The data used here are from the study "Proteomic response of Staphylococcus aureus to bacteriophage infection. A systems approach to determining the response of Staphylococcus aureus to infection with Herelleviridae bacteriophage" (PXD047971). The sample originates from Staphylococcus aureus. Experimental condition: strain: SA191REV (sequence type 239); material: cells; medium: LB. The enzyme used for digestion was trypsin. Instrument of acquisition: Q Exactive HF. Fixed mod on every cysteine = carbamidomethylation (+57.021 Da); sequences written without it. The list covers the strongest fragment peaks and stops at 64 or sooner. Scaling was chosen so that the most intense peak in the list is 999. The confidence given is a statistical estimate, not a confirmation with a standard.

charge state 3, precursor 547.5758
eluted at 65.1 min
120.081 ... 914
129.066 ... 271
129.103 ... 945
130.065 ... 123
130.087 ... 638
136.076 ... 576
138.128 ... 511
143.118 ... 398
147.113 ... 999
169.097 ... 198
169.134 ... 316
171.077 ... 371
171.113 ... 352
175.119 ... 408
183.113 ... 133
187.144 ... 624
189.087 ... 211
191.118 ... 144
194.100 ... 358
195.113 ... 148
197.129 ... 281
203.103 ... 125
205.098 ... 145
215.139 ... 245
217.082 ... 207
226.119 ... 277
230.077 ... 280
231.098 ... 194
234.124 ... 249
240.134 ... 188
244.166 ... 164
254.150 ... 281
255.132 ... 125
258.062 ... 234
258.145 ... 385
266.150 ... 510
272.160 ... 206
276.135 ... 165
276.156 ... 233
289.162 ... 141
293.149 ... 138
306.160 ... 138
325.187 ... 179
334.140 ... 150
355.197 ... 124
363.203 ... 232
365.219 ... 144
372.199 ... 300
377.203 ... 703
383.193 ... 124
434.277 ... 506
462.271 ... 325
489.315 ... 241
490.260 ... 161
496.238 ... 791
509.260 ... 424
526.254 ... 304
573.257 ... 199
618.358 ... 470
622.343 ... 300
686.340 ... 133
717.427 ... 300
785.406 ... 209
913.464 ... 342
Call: TDNDAFGAYLHM(ox)GGR
Confidence: good
Formula: C69H101N21O24S | Monoisotopic mass: 1639.7049 Da | Protein match: Elongation factor Ts (tsf, P64054) | Position in protein: 148-162 | Organism: Staphylococcus aureus | Measured neutral mass: 1639.706 Da
Fragment assignments: 175.119 y1; 289.162 y3; 573.257 y5; 686.340 y6; 217.082 b2; 372.199 y4-CH4SO; 509.260 y5-CH4SO; 622.343 y6-CH4SO; 785.406 y7-CH4SO; 913.464 y9-CH4SO; 189.087 a2; 120.081 imm. F; 136.076 imm. Y